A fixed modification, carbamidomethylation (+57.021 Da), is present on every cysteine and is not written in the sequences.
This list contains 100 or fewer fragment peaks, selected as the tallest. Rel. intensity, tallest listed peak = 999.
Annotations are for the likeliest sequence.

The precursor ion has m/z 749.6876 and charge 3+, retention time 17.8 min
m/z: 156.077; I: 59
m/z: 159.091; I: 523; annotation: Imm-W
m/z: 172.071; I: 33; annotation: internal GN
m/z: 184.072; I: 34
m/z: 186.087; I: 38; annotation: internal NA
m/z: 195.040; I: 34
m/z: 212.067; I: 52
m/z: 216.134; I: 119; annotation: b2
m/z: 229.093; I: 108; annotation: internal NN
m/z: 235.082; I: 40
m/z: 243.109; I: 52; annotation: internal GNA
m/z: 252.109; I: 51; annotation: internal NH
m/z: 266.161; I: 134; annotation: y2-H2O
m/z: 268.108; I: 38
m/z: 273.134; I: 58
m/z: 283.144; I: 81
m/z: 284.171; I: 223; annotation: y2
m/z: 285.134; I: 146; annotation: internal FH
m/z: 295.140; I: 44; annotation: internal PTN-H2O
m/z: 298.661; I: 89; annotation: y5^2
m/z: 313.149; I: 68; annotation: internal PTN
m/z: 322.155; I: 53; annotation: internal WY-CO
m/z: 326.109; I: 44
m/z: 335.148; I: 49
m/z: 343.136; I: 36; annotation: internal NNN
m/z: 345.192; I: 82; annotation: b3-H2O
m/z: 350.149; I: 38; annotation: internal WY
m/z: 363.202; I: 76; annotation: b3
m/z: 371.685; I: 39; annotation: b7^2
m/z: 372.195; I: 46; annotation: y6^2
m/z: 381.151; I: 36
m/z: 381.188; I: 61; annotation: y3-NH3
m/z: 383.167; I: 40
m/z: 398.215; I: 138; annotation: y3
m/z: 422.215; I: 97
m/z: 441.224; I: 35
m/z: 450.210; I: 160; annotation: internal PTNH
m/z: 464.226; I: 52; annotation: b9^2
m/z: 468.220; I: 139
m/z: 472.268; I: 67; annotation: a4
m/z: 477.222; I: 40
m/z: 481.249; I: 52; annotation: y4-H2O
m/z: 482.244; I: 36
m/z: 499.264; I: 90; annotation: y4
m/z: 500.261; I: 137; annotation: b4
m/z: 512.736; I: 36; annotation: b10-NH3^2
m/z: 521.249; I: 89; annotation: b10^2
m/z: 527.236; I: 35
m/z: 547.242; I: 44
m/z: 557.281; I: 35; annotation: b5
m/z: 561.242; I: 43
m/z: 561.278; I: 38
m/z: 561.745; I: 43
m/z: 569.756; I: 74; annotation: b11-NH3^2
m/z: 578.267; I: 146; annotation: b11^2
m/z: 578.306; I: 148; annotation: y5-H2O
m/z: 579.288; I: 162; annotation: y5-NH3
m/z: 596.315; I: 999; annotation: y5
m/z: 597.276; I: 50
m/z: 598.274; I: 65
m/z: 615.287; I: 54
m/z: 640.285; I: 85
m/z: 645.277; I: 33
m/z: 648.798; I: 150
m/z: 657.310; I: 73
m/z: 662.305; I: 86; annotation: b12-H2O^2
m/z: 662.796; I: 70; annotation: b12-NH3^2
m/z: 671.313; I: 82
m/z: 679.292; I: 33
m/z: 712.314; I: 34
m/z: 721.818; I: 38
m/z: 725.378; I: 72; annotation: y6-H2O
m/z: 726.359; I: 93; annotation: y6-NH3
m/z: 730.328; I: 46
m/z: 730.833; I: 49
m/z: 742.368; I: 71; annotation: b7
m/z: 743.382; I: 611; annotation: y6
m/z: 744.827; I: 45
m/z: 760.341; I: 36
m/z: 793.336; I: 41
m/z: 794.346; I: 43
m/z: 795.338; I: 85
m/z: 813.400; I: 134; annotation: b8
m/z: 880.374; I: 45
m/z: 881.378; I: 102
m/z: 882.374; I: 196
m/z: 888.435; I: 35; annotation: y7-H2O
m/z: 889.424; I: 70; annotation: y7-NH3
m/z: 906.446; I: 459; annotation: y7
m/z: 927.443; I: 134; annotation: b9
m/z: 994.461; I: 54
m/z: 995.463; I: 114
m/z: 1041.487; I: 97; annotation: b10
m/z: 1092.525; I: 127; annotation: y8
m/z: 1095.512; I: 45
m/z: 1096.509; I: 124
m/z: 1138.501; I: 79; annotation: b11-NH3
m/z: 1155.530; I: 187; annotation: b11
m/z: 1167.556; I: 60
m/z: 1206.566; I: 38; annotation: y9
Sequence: SKFHGNAANNNWYFPTNHK [99%]
PTMs: none
Calculated monoisotopic mass: 2246.0406 Da
Mass error: +0.2 ppm
Explained intensity: 70%
Cleavages seen: 15 of 18
Protein's organism: Aliivibrio salmonicida
Neutral mass: 2246.041 Da

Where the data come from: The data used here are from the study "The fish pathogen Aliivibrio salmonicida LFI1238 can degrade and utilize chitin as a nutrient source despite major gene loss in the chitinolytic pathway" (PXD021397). The sample was obtained from Aliivibrio salmonicida LFI1238. Cultures in minimal medium with 1% beta-chitin harvested at mid-exponential phase; supernatant, pellet and chitin-bound fractions; BugBuster lysis, TCA precipitation, short SDS-gel cleanup, in-gel trypsin digestion, C18 ZipTip; label-free LC-MS/MS on Q Exactive. Sample details: strain: LFI1238; medium: minimal medium with 1% beta-chitin as sole carbon source; time: mid-exponential phase. The protein sample was treated with trypsin for digestion. The instrument was Q Exactive, and the fragmentation method was HCD.